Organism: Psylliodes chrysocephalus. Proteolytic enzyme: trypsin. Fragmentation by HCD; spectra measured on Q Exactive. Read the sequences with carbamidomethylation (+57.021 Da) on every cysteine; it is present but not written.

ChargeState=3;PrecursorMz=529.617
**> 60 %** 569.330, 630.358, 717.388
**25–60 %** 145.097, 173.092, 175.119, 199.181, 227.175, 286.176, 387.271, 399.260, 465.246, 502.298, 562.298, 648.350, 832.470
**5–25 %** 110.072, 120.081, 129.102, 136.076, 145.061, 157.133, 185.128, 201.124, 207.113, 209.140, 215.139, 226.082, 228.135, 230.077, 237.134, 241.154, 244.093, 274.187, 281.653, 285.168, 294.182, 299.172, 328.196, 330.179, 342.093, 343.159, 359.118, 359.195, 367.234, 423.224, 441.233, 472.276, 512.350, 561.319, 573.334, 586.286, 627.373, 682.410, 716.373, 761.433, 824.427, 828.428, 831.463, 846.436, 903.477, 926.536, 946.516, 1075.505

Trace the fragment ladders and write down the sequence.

Precursor at m/z 529.617 and 3+, hence neutral mass 1585.829 Da.

Reading the y ions from the C-terminus, with water plus a proton (19.018) as the start:
y1 175.119: +156.101 = R
y2 274.187: +99.068 = V
y3 387.271: +113.084 = L/I
y4 502.298: +115.027 = D
y5 573.334: +71.036 = A
y6 630.358: +57.024 = G
y7 717.388: +87.030 = S
y8 846.436: +129.048 = E
y10 1075.505: +229.069 = a mass that would fit D + N
Difference between MH+ and the last y ion: 511.33 = a gap that this step does not resolve

b-ion series, N-terminus onward, starting at 1.007 (a proton):
b2 173.092: +172.085 = a mass that would fit A + T
b3 286.176: +113.084 = L/I
b4 399.260: +113.084 = L/I
b6 627.373: +228.113 = a mass that would fit D + L/I, or E + V, or M + P

The complement of y 1075.505 lies 113.08 from b 399.260: L/I
The complement of y 1075.505 lies 115.03 from b 627.373: D
The complement of y 846.436 lies 114.03 from b 627.373: N

Combined: <172.085>LLLDNESGADLVR. These steps give only the mass of each gap. Each L may be isoleucine.

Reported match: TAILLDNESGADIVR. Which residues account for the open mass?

172.085 = TA (calculated 172.085)
The whole peptide comes to 1585.831 Da, against 1585.829 measured.

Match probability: 99%
Matched peaks: 717.388 [y7] | 630.358 [y6] | 286.176 [b3] | 173.092 [b2] | 175.119 [y1] | 502.298 [y4] | 145.097 [a2] | 199.181 [int. IL-CO] | 227.175 [int. IL] | 387.271 [y3] | 399.260 [b4] | 573.334 [y5] | 274.187 [y2] | 244.093 [int. NE] | 230.077 [int. DN] | 359.195 [y7++] | 846.436 [y8] | 1075.505 [y10] | 359.118 [int. DNE] | 145.061 [int. SG] | 157.133 [int. AI-CO] | 226.082 [int. NE-H2O] | 185.128 [int. AI] | 343.159 [int. LDN] | 828.428 [y8-H2O] | 586.286 [y11-NH3++] | 627.373 [b6]